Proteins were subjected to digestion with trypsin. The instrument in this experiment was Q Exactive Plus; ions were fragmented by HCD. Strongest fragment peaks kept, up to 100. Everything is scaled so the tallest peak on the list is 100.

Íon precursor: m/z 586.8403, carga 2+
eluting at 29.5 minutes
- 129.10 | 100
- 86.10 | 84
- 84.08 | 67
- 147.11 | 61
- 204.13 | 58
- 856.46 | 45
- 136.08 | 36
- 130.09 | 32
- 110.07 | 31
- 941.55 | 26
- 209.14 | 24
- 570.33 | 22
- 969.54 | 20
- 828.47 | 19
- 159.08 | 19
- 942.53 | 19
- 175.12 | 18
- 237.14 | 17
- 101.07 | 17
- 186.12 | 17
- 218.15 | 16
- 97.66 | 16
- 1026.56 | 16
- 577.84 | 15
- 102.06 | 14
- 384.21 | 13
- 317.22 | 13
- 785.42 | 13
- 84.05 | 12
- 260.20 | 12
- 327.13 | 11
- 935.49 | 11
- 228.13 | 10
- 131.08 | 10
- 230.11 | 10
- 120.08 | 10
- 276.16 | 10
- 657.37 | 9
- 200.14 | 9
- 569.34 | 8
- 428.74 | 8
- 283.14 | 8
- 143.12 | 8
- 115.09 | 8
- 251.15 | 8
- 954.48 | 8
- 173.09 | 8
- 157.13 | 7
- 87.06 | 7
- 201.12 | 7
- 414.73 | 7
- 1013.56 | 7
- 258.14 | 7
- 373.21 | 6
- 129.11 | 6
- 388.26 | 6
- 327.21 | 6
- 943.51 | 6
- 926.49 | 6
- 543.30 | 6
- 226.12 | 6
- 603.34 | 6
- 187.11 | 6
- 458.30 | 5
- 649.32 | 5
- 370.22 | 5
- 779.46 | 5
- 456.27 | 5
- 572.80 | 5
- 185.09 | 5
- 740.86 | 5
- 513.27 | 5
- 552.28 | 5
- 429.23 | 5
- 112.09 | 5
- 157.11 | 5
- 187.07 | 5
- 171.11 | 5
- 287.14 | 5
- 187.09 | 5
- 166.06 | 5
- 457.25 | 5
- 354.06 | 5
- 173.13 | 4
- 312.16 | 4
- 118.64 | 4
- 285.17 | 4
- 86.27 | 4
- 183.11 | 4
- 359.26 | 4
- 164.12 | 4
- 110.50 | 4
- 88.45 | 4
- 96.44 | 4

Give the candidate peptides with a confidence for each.
QRTAISQAIGK (confidence 98%)

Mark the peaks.
147.11: y1 | 204.13: y2 | 317.22: y3 | 388.26: y4 | 603.34: y6 | 285.17: b2 | 457.25: b4 | 570.33: b5 | 657.37: b6 | 785.42: b7 | 856.46: b8 | 428.74: b8++ | 969.54: b9 | 1026.56: b10 | 129.10: y1-H2O | 130.09: y1-NH3 | 186.12: y2-H2O | 187.11: y2-NH3 | 384.21: b7-H2O++ | 101.07: a1 | 941.55: a9 | 577.84: precursor-H2O++ | 373.21: internal-TAIS | 84.05: immonium Q-NH3 | 84.08: immonium K-NH3 | 86.10: immonium L/I | 112.09: immonium R-NH3

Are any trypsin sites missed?
1 found, after R2.

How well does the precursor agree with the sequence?
Compared with the calculated m/z (586.8409), the error amounts to -1.1 ppm.

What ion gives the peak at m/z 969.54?
The signal at m/z 969.54 is annotated b9: the first 9 residues (QRTAISQAI), charge 1+.